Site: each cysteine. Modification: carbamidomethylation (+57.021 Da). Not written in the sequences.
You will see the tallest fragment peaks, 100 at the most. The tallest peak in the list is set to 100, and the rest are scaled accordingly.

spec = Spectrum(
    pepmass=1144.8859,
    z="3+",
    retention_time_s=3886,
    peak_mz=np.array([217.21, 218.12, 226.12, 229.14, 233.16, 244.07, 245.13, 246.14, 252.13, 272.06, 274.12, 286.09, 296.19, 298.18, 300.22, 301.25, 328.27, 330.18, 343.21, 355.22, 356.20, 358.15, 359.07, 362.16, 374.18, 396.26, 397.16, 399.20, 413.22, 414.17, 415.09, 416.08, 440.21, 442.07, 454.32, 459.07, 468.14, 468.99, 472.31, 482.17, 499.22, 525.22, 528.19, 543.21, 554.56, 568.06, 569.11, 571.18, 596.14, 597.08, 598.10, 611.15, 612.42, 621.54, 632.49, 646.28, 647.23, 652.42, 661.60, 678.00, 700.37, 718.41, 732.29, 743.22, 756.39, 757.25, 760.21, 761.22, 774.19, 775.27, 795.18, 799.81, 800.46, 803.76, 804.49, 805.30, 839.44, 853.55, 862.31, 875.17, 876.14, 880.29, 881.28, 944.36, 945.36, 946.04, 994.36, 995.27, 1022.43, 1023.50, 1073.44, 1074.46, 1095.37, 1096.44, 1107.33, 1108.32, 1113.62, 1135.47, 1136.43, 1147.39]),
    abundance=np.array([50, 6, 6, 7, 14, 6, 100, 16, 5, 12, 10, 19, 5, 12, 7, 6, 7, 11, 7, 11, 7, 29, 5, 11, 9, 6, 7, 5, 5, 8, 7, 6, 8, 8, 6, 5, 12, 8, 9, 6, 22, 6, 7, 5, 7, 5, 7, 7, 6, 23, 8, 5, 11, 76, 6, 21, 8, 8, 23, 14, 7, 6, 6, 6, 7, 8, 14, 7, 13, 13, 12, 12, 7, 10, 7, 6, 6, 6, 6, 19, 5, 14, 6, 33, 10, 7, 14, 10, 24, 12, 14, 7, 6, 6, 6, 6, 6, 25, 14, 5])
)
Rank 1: SWWHYDFLEGLDGVEPFIPAEGIQFHNTK (near certain, 99%)
PTMs: none
Formula: C163H222N38O45
Monoisotopic mass: 3431.6251 Da
Mass error: +3.1 ppm
Share of listed intensity explained: 37%
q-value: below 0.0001
Organism: Bacillus subtilis
Observed mass: 3431.636 Da
Assigned peaks:
- b2+, 274.12
- y3+, 362.16
- b3-H2O+, 442.07
- y4+, 499.22
- b4+, 597.08
- b4+ isotope, 598.10
- y11++, 621.54
- y5+, 646.28
- y5+ isotope, 647.23
- y12++, 678.00
- b5+, 760.21
- b5+ isotope, 761.22
- y6+, 774.19
- y14++, 799.81
- b13++, 803.76
- b6+, 875.17
- b6+ isotope, 876.14
- y8+, 944.36
- y8+ isotope, 945.36
- a7+, 994.36
- b7+, 1022.43
- b7+ isotope, 1023.50
- y9+, 1073.44
- y9+ isotope, 1074.46
- b8+, 1135.47
- b8+ isotope, 1136.43

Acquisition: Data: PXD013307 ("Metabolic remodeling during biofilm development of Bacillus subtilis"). Source organism: Bacillus subtilis subsp. subtilis NCIB 3610 = ATCC 6051 = DSM 10. The sample: strain: NCIB 3610; material: pellicle biofilm cells; time: 28 h. The peptides come from proteins digested with trypsin. The fragmentation method was HCD. MS2 resolution: low (0.5 m/z tolerance).